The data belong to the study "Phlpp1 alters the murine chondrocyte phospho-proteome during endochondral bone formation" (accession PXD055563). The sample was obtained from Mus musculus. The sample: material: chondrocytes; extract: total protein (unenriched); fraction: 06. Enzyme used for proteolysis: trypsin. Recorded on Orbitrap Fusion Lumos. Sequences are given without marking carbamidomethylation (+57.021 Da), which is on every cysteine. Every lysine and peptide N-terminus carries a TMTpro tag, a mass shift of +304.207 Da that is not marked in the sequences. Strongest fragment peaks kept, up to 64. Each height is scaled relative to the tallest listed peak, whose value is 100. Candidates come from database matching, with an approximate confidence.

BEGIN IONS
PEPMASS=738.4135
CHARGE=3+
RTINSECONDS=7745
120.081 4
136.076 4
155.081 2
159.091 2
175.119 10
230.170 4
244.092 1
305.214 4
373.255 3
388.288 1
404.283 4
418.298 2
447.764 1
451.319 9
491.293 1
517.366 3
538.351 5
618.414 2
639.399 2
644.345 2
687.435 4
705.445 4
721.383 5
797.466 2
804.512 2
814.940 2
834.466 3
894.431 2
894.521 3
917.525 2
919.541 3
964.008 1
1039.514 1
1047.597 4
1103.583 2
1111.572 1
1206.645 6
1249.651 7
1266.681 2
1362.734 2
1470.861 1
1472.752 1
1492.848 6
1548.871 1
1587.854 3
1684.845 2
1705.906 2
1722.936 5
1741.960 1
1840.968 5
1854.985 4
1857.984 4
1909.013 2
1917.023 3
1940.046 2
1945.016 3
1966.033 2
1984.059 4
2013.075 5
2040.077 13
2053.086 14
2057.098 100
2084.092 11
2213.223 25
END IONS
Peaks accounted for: nothing assigned
Sequences that fit: unknown
Observed mass: 2212.219 Da